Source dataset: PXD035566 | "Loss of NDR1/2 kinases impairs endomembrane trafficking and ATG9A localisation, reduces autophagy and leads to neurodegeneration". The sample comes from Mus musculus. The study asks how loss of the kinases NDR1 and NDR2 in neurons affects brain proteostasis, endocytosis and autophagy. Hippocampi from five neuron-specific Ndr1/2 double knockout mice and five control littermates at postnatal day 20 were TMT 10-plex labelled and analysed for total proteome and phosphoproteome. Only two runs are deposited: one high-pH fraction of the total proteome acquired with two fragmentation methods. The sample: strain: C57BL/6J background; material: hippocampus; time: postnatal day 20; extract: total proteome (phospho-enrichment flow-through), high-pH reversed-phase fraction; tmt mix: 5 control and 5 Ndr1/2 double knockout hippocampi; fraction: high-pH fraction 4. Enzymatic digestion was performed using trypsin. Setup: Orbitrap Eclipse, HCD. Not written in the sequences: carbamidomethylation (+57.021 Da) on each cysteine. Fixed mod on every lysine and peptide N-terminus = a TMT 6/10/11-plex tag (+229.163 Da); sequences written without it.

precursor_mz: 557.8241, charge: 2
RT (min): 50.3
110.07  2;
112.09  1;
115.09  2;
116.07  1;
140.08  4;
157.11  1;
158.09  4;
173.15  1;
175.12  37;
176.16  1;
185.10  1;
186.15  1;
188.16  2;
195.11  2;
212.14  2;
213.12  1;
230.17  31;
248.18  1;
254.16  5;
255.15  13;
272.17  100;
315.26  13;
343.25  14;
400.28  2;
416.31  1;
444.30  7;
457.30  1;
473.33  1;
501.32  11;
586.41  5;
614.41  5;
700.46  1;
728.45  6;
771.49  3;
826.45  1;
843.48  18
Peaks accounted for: 112.09 [R-NH3 immonium], 157.11 [y1-H2O], 158.09 [y1-NH3], 175.12 [y1], 230.17 [whole tag], 254.16 [y2-H2O], 255.15 [y2-NH3], 272.17 [y2], 315.26 [a1], 343.25 [b1], 416.31 [a2], 444.30 [b2], 473.33 [a3], 501.32 [b3], 586.41 [a4], 614.41 [b4], 700.46 [a5], 728.45 [b5], 826.45 [b6-NH3], 843.48 [b6]
Proposed peptide: ITGINDPR (99%)
Modifications: only the fixed ones
Elemental formula: C45[13C]4H84N13[15N]O15
Matched intensity: 91%
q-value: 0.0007
Protein match: Glutamate receptor ionotropic, NMDA 1 (Grin1, P35438)
Observed mass: 1113.634 Da
Stretches of unproven order: none